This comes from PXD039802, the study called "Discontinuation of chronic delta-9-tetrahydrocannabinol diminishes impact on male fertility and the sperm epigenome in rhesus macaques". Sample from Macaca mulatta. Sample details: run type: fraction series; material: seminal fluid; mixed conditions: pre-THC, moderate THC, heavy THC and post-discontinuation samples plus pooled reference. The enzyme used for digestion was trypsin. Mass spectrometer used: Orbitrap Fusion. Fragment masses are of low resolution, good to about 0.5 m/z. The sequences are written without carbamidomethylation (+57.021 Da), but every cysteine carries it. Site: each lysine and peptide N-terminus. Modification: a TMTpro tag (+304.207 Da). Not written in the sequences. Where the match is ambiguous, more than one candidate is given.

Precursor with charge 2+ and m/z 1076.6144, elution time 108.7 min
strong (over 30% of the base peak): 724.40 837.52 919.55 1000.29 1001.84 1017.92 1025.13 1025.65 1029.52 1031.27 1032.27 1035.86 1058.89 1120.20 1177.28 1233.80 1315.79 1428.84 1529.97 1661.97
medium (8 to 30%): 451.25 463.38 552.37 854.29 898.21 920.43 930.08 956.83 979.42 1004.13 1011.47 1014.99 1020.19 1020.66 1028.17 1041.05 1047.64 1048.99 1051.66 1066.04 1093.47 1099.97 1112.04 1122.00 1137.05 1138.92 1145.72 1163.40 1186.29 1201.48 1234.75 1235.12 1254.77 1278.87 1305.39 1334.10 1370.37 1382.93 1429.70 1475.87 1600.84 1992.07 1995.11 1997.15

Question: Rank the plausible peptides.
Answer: WWGGQPLWITATK
Conf.: 99%

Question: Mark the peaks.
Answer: 1233.80 = y8 | 919.55 = b5 | 724.40 = y4 | 1661.97 = y12 | 837.52 = y5 | 1428.84 = b9 | 1315.79 = b8 | 1529.97 = b10 | 1475.87 = y11 | 1234.75 = y8+i | 552.37 = y2 | 920.43 = b5+i | 463.38 = a1 | 451.25 = y1 | 1429.70 = b9+i | 1600.84 = b11

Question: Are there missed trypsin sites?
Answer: Zero.

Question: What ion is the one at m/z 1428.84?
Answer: Assignment for m/z 1428.84: b9, i.e. the first 9 residues (WWGGQPLWI), charge 1+.

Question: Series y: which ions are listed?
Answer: y1, y2, y4, y5, y8, y11 and y12.